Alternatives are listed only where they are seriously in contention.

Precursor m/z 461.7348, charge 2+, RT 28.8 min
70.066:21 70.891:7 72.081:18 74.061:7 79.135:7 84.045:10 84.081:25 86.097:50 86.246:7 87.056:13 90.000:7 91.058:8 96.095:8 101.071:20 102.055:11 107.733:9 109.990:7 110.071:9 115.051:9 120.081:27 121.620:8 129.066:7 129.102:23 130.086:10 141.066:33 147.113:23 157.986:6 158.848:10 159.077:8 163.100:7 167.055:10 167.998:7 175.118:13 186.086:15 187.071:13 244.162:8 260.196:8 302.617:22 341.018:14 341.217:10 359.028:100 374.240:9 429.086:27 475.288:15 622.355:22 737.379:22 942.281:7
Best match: GGADFTNLK
Confidence: secure, 99%
Modifications: none
Theoretical neutral mass: 921.4556 Da
Precursor mass error: -0.6 ppm
Matched intensity: 38%
Backbone bonds with an ion: 7 of 8
Organism: Aspergillus brasiliensis
Neutral mass: 921.455 Da
Assignments: 147.113 = y1; 260.196 = y2; 374.240 = y3; 475.288 = y4; 622.355 = y5; 737.379 = y6; 115.051 = b2; 186.086 = b3; 129.102 = y1-H2O; 130.086 = y1-NH3; 87.056 = a2; 74.061 = imm. T; 84.081 = imm. K-NH3; 86.097 = imm. L/I; 120.081 = imm. F

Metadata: Sample from Aspergillus brasiliensis CBS 101740. Sample conditions: strain: CBS 101740; material: conidia; treatment: pulsed light; dose: 1.24 J/cm2. The proteins were cleaved with trypsin. Instrument | Q Exactive HF.